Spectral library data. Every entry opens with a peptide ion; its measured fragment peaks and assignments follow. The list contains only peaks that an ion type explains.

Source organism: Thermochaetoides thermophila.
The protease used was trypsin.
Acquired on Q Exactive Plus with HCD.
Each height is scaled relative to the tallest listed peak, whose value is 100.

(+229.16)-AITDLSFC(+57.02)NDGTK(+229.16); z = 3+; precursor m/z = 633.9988
120.080 75 imm. F
133.043 24 imm. C(cam)
230.170 23 cleaved tag
275.080 9 C(+57.02)N internal
301.206 9 b1
308.105 6 FC(+57.02) internal
376.275 54 y1
390.107 9 C(+57.02)ND internal
414.290 11 b2
477.322 21 y2
515.338 10 b3
516.334 8 y3-H2O
534.344 83 y3
630.365 100 b4
649.371 39 y4
743.449 55 b5
745.397 7 y5-H2O
746.387 15 y5-NH3
763.414 48 y5
802.487 8 a6
812.470 82 b6-H2O
830.481 93 b6
905.432 6 y6-H2O
906.420 18 y6-NH3
923.444 25 y6
949.557 10 a7
959.539 24 b7-H2O
977.548 22 b7
Confidence: 0.99